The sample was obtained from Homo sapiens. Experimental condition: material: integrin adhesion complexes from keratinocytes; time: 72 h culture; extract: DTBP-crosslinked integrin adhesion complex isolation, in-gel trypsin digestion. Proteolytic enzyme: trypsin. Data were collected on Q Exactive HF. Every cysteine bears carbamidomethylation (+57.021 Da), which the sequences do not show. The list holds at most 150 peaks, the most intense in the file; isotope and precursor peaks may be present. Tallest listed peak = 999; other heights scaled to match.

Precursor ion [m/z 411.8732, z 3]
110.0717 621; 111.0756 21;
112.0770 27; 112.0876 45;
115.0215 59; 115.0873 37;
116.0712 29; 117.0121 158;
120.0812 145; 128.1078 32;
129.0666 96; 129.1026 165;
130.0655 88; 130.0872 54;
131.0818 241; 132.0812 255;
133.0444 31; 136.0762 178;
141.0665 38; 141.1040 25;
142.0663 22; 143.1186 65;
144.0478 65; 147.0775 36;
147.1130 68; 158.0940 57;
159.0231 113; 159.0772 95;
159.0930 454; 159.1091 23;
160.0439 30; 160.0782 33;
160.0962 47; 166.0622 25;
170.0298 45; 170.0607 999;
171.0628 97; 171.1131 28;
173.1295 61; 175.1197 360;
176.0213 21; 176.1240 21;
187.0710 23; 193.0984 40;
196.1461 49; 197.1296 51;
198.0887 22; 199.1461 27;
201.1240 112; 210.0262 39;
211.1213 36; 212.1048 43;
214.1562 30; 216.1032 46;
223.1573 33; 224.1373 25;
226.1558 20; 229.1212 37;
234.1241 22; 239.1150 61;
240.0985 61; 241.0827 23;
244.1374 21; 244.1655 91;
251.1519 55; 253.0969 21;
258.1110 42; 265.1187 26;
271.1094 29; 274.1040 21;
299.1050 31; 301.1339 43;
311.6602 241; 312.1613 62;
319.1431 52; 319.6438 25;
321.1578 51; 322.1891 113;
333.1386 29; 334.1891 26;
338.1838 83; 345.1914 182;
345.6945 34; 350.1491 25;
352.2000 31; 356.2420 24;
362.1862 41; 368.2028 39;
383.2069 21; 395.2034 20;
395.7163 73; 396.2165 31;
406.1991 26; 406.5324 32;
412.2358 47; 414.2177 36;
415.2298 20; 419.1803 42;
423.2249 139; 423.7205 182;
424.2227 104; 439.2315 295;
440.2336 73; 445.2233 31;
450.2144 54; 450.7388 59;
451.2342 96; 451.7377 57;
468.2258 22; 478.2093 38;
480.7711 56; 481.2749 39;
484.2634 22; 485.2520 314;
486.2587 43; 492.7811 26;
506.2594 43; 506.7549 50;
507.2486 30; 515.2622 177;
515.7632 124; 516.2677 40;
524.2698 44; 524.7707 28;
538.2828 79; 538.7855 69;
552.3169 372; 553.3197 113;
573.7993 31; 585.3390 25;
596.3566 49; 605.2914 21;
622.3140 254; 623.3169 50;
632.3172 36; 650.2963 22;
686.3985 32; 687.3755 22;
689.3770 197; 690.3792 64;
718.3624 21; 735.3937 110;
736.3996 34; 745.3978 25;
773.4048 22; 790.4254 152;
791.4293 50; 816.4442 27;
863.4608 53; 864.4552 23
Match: WEQTHLTYR
Conf.: 99%
Mods: none; Theoretical neutral mass: 1232.5938 Da; Bond coverage: 7 of 8; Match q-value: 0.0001; Protein match: Interstitial collagenase (MMP1, P03956); Location: 109-117; Protein's organism: Homo sapiens; Neutral mass: 1232.598 Da
Peak identities: 110.0717 -> immonium H, 111.0756 -> immonium H M+1, 112.0876 -> immonium R-NH3, 136.0762 -> immonium Y, 158.0940 -> y1-NH3, 159.0930 -> immonium W, 175.1197 -> y1, 176.1240 -> y1 M+1, 321.1578 -> y2-NH3, 333.1386 -> b5-NH3++, 334.1891 -> THL-H2O internal, 338.1838 -> y2, 345.1914 -> y5++, 345.6945 -> y5++ M+1, 352.2000 -> THL internal, 395.7163 -> y6++, 396.2165 -> y6++ M+1, 406.1991 -> prec-NH3+++, 406.5324 -> prec-NH3+++ M+1, 439.2315 -> y3, 440.2336 -> y3 M+1, 450.7388 -> y7-H2O++, 451.2342 -> y7-NH3++, 451.7377 -> y7-NH3++ M+1, 515.2622 -> y8-H2O++, 515.7632 -> y8-H2O++ M+1, 516.2677 -> y8-H2O++ M+2, 524.2698 -> y8++, 524.7707 -> y8++ M+1, 552.3169 -> y4, 553.3197 -> y4 M+1, 689.3770 -> y5, 690.3792 -> y5 M+1, 773.4048 -> y6-NH3, 790.4254 -> y6, 791.4293 -> y6 M+1